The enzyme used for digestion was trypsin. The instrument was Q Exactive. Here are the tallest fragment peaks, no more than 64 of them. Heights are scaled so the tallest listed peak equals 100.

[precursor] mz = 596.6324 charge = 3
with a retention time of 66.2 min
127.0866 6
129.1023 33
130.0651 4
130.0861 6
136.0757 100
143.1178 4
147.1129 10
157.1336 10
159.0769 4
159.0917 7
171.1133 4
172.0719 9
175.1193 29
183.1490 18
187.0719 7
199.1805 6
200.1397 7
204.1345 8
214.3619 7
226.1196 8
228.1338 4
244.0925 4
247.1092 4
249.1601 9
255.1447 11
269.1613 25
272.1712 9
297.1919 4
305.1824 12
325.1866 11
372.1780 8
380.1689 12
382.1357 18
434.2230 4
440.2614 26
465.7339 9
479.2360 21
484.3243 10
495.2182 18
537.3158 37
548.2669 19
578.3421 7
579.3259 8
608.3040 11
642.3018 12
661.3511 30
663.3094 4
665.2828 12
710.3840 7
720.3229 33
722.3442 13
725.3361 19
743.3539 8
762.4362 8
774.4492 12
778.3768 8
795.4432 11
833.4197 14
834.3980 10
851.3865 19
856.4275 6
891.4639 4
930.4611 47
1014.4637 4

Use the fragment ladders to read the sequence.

Precursor record: m/z 596.6324 | charge 3+ | neutral mass 1786.875 Da.

y series, C-terminal residue first, counted from water plus a proton (19.018):
y1 147.1129: +128.0951 = K
y2 204.1345: +57.0216 = G
y3 305.1824: +101.0479 = T
y4 434.2230: +129.0406 = E
y5 548.2669: +114.0439 = N
y6 661.3511: +113.0842 = L/I
What remains between the final y ion and the whole peptide (MH+)? 1126.53 = a stretch of undetermined residues

b ions, from the N-terminus, starting at a proton (1.007):
b(n) 382.1357: +381.1284 = a stretch of undetermined residues
b(n) 495.2182: +113.0825 = L/I
b(n) 608.3040: +113.0858 = L/I
b(n) 722.3442: +114.0402 = N
b(n) 851.3865: +129.0423 = E

Between the cleavages of b 851.3865 and y 661.3511, by the precursor mass: 276.15 = tentatively L/I + Y, order unknown

Reading, N- to C-terminus: {381.1284}LLNE{276.15}LNETGK (unresolved stretches are given as masses). L is written for L/I.

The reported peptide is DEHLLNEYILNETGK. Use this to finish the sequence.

The gap of 381.1284 is DEH, calculated 381.128.
The gap of 276.15 is YI, calculated 276.147.
Peptide mass: 1786.874 Da (calculated).

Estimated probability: 99%
Labelled peaks: 147.11 -> y1, 204.13 -> y2, 305.18 -> y3, 434.22 -> y4, 548.27 -> y5, 661.35 -> y6, 382.14 -> b3, 495.22 -> b4, 608.30 -> b5, 722.34 -> b6, 851.39 -> b7, 129.10 -> y1-H2O, 130.09 -> y1-NH3, 136.08 -> immonium Y
Probable co-eluting peptide: HGGQVYTIPLGGMWNR/3 at m/z 595.97, with 175.12 -> y1, 380.17 -> b4, 479.24 -> b5, 642.30 -> b6, 720.32 -> y6, 856.43 -> b8, 930.46 -> y8